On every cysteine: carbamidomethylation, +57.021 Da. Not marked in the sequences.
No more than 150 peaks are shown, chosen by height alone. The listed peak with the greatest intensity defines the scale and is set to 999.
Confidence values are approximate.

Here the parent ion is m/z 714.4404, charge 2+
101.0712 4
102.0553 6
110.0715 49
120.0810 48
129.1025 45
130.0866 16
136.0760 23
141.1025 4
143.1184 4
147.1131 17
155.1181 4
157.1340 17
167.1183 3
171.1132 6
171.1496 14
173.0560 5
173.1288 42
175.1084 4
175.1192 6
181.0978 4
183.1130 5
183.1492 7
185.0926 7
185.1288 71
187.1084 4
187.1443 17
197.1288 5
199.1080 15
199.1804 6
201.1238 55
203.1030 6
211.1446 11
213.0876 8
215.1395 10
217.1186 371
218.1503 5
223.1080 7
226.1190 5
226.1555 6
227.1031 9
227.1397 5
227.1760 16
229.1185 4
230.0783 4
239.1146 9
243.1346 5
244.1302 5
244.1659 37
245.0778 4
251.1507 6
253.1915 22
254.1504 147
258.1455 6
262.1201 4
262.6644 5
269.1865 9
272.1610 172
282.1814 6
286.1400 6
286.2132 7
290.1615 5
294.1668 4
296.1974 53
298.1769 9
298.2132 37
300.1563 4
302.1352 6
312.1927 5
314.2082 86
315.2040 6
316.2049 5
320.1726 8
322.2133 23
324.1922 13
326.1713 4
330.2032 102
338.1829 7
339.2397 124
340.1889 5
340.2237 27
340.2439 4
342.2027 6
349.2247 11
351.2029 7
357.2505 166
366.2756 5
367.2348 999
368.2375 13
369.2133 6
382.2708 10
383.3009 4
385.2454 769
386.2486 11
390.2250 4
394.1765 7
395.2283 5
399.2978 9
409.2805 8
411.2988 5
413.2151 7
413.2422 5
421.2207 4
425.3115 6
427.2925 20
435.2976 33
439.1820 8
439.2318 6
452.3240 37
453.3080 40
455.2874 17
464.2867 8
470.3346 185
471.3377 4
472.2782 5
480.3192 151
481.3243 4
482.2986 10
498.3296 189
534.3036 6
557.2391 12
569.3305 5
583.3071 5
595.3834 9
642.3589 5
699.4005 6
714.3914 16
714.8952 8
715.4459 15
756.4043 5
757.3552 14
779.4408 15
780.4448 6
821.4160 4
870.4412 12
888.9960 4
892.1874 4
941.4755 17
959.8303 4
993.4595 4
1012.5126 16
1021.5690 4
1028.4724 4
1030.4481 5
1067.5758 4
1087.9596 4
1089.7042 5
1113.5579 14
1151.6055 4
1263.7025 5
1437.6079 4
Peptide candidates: no peptide assigned

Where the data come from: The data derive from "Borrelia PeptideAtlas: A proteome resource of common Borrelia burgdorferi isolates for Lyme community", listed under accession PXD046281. The sample under study is from Borreliella burgdorferi. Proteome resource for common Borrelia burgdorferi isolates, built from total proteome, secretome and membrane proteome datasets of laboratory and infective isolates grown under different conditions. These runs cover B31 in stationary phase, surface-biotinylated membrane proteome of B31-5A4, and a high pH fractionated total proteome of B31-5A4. Sample details: run type: fraction series; strain: B31-5A4; extract: total proteome, high pH reversed-phase fractionation; fraction: fraction 4.